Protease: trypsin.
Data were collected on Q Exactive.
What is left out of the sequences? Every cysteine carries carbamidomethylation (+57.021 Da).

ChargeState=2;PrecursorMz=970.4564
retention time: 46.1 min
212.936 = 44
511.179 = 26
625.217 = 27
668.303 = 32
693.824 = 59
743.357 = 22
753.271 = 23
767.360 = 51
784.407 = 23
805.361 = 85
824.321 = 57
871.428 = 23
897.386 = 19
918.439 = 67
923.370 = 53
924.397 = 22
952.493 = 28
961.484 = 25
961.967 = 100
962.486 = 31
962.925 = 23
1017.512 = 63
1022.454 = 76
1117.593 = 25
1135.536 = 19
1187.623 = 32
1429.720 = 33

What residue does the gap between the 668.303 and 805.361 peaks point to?
A difference of 137.058 is observed; it matches histidine (H), residue mass 137.059.

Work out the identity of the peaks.
668.30 y5; 805.36 y6; 918.44 y7; 1017.51 y8; 1187.62 y10; 1429.72 y12; 511.18 b4; 625.22 b5; 753.27 b6; 824.32 b7; 923.37 b8; 1022.45 b9; 1135.54 b10; 693.82 b12++; 767.36 b13++; 897.39 b15++

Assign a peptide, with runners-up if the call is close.
DEEHNQAVVLHNFMEK
Confidence: 0.99
Other possibilities: none found

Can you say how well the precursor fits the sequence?
Theoretical m/z 970.4520; mass error +4.6 ppm.

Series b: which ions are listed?
b4, b5, b6, b7, b8, b9, b10, b12, b13 and b15.

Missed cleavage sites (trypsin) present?
No missed sites.

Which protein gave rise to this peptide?
Uroporphyrin-III C-methyltransferase (BruAb2_0745, Q577N7), residues 100 to 115.